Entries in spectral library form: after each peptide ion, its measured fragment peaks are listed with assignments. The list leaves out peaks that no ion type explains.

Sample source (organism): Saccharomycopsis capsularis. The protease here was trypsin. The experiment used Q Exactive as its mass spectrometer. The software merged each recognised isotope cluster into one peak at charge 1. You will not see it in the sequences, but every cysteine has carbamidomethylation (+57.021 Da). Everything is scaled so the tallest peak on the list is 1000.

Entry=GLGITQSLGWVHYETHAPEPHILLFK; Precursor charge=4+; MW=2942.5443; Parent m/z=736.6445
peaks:
(101.071, 36) "imm(Q)"
(110.071, 267) "imm(H)"
(120.080, 78) "imm(F)"
(129.102, 108) "y1-H2O"
(130.086, 60) "y1-NH3"
(136.075, 80) "imm(Y)"
(143.117, 1000) "a2"
(147.112, 92) "y1"
(159.091, 77) "imm(W)"
(171.112, 332) "b2"
(173.128, 45) "internal-SL-CO"
(187.144, 26) "internal-IT-CO"
(199.107, 44) "internal-PE-CO"
(201.123, 28) "internal-SL"
(207.124, 36) "internal-PH-CO"
(212.103, 30) "internal-TQ-H2O"
(215.138, 27) "internal-IT"
(227.102, 44) "internal-PE"
(228.134, 279) "b3"
(230.113, 171) "internal-TQ"
(235.118, 80) "internal-PH"
(244.108, 27) "internal-GW"
(254.149, 40) "internal-GIT-H2O"
(272.159, 39) "internal-GIT"
(294.181, 120) "y2"
(299.134, 52) "internal-TQS-H2O"
(311.173, 27) "internal-QSL-H2O"
(313.222, 186) "a4"
(317.145, 64) "internal-TQS"
(329.181, 29) "internal-QSL"
(341.217, 41) "b4"
(348.200, 33) "internal-PHI"
(407.266, 47) "y3"
(520.348, 67) "y4"
(633.430, 29) "y5"
(687.384, 37) "internal-PEPHIL"
(867.545, 243) "y7"
(1093.637, 374) "y9"
(1164.678, 52) "y10"
(1694.866, 53) "y14"
(1831.939, 128) "y15"
(1931.019, 58) "y16"
(2287.167, 55) "y19"
(2374.211, 68) "y20"
(2485.253, 65) "y21-NH3"
Estimated confidence: firm, 99%

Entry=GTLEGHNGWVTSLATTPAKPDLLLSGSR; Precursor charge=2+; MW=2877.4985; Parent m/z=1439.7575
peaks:
(110.071, 125) "imm(H)"
(175.119, 121) "y1"
(319.171, 86) "y3"
(406.200, 165) "y4"
(519.288, 94) "y5"
(567.284, 174) "a6"
(595.279, 225) "b6"
(632.371, 87) "y6"
(691.309, 60) "b7-H2O"
(709.319, 191) "b7"
(745.453, 910) "y7"
(935.392, 76) "b9-NH3"
(952.413, 214) "b9"
(957.531, 812) "y9"
(1023.490, 73) "a10"
(1051.501, 199) "b10"
(1085.606, 140) "y21 2+"
(1152.524, 79) "b11"
(1253.717, 1000) "y12"
(1334.635, 84) "b13-H2O"
(1352.662, 147) "b13"
(1354.770, 207) "y13"
(1430.723, 153) "p-H2O 2+"
(1455.817, 207) "y14"
(1506.707, 65) "b15-H2O"
(1526.830, 209) "y15"
(1726.947, 105) "y17"
(2170.153, 71) "y21"
Estimated confidence: firm, 99%